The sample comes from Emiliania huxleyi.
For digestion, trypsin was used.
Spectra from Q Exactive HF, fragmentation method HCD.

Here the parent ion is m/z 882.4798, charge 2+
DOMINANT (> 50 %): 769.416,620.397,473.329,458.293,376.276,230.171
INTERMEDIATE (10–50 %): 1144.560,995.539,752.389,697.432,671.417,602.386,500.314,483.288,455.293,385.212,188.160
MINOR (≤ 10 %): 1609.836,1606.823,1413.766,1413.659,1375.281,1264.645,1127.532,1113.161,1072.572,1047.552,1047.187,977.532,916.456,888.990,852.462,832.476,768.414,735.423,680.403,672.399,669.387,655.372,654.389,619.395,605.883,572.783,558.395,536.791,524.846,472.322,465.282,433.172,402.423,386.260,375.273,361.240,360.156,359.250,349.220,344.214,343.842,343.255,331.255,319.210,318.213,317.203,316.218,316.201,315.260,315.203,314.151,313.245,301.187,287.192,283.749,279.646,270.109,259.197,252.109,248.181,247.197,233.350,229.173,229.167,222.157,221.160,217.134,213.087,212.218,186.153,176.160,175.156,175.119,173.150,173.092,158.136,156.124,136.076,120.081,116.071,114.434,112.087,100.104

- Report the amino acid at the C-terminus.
  Lysine (K).

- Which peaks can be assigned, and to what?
  y1+ at 376.276, y2+ at 473.329, y3+ at 620.397, y4+ at 735.423, y5+ at 832.476, y6+ at 995.539, y9+ at 1264.645, b1+ at 287.192, b2+ at 344.214, b3+ at 500.314, b5+ at 654.389, b6+ at 769.416, b6++ at 385.212, b9+ at 1144.560, b9++ at 572.783, y1-NH3+ at 359.250, y3-H2O+ at 602.386, y6-H2O+ at 977.532, b3-NH3+ at 483.288, b6-NH3+ at 752.389, b9-NH3+ at 1127.532, a1+ at 259.197, a2+ at 316.218, a3+ at 472.322, internal PD at 213.087, internal PGD at 270.109, internal PDF at 360.156, internal PGDY at 433.172, R-NH3 immonium at 112.087, F immonium at 120.081, Y immonium at 136.076, tag ion at 230.171

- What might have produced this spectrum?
  1. [TMT6plex]-GGRPGDYPDFPK[TMT6plex] (99%)

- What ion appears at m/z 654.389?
  At m/z 654.389 the ion is b5+, which denotes the first 5 residues (GGRPG), charge 1+.

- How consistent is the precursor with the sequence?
  The m/z calculates to 882.4777, so the error is +2.4 ppm.

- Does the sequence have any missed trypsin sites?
  None were missed.